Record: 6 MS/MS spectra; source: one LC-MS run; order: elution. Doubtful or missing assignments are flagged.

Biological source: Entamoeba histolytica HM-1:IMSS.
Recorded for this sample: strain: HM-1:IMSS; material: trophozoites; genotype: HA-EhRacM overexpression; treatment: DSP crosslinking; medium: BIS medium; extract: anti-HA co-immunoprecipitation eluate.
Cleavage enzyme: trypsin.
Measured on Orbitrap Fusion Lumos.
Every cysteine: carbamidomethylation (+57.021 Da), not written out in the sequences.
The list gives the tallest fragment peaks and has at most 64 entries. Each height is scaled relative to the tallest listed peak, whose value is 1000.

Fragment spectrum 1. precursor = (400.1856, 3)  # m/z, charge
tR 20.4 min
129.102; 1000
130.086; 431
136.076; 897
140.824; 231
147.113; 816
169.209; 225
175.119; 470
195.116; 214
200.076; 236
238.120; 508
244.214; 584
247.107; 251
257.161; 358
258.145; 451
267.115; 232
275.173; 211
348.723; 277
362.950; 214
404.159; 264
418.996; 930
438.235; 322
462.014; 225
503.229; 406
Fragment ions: y1-H2O (129.10) | y1-NH3 (130.09) | imm Y (136.08) | y1 (147.11) | y2-H2O (257.16) | y2-NH3 (258.15) | y2 (275.17) | b3 (404.16) | y3 (438.24) | b4 (503.23)
First choice: CKDVEEYQK (fairly confident, 95%)
Modified residues: only the fixed ones | Error: +1.2 ppm | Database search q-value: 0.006 | Precursor neutral mass: 1197.535 Da

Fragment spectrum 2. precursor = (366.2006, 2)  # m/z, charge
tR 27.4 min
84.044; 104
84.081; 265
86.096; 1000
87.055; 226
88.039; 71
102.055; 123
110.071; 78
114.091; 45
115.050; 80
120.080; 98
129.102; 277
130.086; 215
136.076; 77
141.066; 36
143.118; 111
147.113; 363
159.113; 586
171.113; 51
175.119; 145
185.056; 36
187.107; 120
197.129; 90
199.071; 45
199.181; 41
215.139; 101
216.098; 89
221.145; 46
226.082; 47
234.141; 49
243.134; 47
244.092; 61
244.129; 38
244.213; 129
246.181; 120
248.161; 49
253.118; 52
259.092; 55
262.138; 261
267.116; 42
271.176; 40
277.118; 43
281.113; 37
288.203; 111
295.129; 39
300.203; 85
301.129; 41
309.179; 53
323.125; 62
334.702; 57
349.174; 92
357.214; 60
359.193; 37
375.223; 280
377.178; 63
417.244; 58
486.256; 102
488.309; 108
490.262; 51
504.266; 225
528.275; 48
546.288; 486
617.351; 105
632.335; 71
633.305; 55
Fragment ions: imm E-H2O (84.04) | imm K-NH3 (84.08) | imm L/I (86.10) | a2 (87.06) | imm E (102.06) | b2 (115.05) | y1-H2O (129.10) | y1-NH3 (130.09) | y1 (147.11) | y2 (246.18) | y5++ (309.18) | y3-H2O (357.21) | y3 (375.22) | y4-H2O (486.26) | y4 (504.27) | y5 (617.35)
First choice: GGLEEVK (fairly confident, 85%)
Modified residues: none | Error: +0.7 ppm | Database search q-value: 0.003 | Precursor neutral mass: 730.387 Da

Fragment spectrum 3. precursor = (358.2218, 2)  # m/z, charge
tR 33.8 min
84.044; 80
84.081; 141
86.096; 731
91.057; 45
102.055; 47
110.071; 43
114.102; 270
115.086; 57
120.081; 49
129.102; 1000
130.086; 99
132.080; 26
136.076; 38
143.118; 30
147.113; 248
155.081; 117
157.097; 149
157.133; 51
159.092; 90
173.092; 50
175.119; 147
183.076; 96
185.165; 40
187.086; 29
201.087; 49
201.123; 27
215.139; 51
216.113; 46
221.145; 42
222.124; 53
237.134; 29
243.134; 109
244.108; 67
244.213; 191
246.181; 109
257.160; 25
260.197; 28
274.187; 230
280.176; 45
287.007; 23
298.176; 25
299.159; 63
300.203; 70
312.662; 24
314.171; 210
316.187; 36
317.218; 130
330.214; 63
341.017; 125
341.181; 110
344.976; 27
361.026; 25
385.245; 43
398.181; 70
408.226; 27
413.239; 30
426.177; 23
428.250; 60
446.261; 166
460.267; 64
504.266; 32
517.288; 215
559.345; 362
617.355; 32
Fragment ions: imm E-H2O (84.04) | imm K-NH3 (84.08) | imm L/I (86.10) | imm E (102.06) | a2 (129.10) | y1-NH3 (130.09) | y1 (147.11) | b2 (157.10) | EA-CO internal (173.09) | EA-H2O internal (183.08) | EA internal (201.09) | IE-CO internal (215.14) | IE internal (243.13) | y2 (246.18) | y5++ (280.18) | IEA internal (314.17) | y3 (317.22) | VIEA internal (413.24) | y4-H2O (428.25) | y4 (446.26) | y5 (559.35)
First choice: GVIEAVK (fairly confident, 90%)
Modified residues: none | Error: +2.0 ppm | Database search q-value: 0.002 | Precursor neutral mass: 714.429 Da

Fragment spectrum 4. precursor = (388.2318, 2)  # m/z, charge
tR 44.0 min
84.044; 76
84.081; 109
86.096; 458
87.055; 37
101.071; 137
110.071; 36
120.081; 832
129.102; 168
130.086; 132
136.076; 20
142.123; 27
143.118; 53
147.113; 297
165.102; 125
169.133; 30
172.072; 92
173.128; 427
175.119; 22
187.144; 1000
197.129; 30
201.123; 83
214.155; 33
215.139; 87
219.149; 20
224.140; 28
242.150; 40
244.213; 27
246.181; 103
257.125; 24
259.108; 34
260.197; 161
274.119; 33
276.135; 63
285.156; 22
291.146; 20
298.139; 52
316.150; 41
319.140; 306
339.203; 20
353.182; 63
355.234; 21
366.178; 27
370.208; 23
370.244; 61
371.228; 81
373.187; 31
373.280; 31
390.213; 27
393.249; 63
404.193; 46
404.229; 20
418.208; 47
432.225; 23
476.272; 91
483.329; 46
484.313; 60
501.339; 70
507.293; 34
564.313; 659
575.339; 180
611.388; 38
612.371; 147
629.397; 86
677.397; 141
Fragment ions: imm E-H2O (84.04) | imm K-NH3 (84.08) | imm L/I (86.10) | y1-H2O (129.10) | y1-NH3 (130.09) | y1 (147.11) | a2 (173.13) | b2 (201.12) | y2 (260.20) | VSE-H2O internal (298.14) | VSE internal (316.15) | y3-H2O (371.23) | y4 (476.27) | y5 (575.34)
First choice: SLVSEIK (tentative, 45%)
Precursor neutral mass: 774.449 Da

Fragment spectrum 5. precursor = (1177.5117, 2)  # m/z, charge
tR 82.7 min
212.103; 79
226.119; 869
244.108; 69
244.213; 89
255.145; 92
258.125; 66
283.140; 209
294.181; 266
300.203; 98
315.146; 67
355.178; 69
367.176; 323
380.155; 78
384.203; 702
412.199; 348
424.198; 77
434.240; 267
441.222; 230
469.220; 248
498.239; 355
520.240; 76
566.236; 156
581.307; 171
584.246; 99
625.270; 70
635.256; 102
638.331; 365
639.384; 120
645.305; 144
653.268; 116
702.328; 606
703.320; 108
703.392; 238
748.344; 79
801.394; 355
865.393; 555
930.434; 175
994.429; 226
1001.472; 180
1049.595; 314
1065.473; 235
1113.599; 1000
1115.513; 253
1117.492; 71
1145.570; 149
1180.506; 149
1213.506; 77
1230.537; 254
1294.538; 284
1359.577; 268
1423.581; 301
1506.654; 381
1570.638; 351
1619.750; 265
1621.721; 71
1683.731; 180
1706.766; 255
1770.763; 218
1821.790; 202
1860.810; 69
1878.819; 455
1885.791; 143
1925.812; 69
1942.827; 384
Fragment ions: b3 (226.12) | WG internal (244.11) | AW internal (258.13) | y2 (294.18) | AWG internal (315.15) | PAW internal (355.18) | a4 (384.20) | b4 (412.20) | y4-CH4SO (434.24) | y3 (441.22) | b5 (469.22) | y4 (498.24) | b6-NH3 (566.24) | y5-CH4SO (581.31) | y6-CH4SO (638.33) | y5 (645.31) | b7-NH3 (653.27) | y6 (702.33) | y7-CH4SO (801.39) | y7 (865.39) | b9 (930.43) | y8 (994.43) | y9-CH4SO (1001.47) | y9 (1065.47) | y10-CH4SO (1115.51) | y11-CH4SO (1230.54) | y11 (1294.54) | y12-CH4SO (1359.58) | y12 (1423.58) | y13-CH4SO (1506.65) | y13 (1570.64) | y14 (1683.73) | y15-CH4SO (1706.77) | y15 (1770.76)
First choice: GPAWGNSLFEDNAEYGFGM[+15.9949]FK as its M+1 isotope (fairly confident, 90%)
Modified residues: oxidation on M19 | Precursor neutral mass: 2353.009 Da (M+1 peak)

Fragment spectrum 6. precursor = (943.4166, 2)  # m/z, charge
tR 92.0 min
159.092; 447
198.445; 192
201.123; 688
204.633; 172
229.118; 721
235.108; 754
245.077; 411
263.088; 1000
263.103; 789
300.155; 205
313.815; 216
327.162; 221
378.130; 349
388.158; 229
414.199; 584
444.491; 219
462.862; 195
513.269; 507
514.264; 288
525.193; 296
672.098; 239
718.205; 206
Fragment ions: imm W (159.09) | a2 (201.12) | b2 (229.12) | FD-CO internal (235.11) | y2-H2O (245.08) | y2 (263.09) | FD internal (263.10) | b3 (300.16) | DFD internal (378.13) | b4 (414.20) | b5 (513.27)
First choice: DLANVLSNSNWFDFDE (fairly confident, 90%)
Modified residues: none | Error: +1.1 ppm | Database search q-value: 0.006 | Precursor neutral mass: 1884.819 Da